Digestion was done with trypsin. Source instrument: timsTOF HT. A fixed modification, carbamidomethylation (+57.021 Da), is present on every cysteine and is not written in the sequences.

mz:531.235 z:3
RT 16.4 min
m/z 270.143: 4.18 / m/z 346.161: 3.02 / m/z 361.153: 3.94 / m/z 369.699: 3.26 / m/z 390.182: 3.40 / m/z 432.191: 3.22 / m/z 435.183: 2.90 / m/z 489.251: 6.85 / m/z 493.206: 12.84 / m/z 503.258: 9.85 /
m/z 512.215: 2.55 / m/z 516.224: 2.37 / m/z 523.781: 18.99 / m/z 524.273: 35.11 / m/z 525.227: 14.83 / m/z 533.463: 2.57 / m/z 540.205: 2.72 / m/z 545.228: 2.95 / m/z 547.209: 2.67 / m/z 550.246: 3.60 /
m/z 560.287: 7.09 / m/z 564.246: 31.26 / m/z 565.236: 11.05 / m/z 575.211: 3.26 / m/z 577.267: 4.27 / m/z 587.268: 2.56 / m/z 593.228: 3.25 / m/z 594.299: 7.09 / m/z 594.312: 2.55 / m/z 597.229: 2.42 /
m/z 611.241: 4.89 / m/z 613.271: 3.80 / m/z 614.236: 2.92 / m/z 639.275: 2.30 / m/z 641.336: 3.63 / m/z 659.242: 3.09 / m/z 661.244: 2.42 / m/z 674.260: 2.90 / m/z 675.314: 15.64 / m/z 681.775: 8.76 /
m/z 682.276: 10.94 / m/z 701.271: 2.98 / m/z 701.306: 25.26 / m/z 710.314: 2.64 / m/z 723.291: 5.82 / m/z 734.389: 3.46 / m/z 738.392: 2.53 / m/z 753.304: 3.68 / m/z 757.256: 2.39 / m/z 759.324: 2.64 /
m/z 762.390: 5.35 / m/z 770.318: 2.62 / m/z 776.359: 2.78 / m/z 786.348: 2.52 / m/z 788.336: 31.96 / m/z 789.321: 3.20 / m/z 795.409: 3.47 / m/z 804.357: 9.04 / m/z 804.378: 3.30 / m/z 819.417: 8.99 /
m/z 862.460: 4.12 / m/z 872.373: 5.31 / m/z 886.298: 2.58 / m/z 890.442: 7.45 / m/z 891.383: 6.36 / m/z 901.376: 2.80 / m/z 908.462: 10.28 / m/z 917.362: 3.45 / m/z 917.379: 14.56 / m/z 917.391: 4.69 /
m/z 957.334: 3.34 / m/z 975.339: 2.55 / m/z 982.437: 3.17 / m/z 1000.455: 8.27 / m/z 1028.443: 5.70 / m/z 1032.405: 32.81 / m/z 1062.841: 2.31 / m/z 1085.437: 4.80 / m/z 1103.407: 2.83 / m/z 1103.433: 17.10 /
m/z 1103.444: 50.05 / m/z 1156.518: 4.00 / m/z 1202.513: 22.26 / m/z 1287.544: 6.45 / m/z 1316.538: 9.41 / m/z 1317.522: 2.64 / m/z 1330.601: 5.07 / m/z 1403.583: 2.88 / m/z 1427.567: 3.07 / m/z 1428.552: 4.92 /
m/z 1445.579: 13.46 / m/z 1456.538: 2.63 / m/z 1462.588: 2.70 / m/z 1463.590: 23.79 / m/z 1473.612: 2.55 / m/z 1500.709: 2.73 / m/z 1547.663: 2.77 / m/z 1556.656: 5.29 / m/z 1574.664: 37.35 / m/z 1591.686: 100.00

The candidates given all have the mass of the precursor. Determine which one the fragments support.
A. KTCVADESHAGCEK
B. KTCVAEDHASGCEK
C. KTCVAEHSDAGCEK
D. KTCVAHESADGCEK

A - KTCVADESHAGCEK. The number of matched b and y ions is 21 for A, 16 for B, 16 for C and 14 for D.

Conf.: very strong
Ions assigned: 493.21 -> y4, 564.25 -> y5, 701.31 -> y6, 788.34 -> y7, 917.38 -> y8, 1032.41 -> y9, 1103.44 -> y10, 1202.51 -> y11, 681.78 -> y12²⁺, 1463.59 -> y13, 390.18 -> b3, 489.25 -> b4, 560.29 -> b5, 675.31 -> b6, 804.36 -> b7, 891.38 -> b8, 1028.44 -> b9, 550.25 -> b10²⁺, 1316.54 -> b12, 1445.58 -> b13, 723.29 -> b13²⁺, 1085.44 -> y10-H2O, 786.35 -> b7-H2O, 1427.57 -> b13-H2O, 1428.55 -> b13-NH3, 776.36 -> a7, 1000.46 -> a9, 525.23 -> parent-H2O³⁺, 1591.69 -> parent, 361.15 -> TCV internal, 432.19 -> TCVA internal, 682.28 -> y12²⁺+i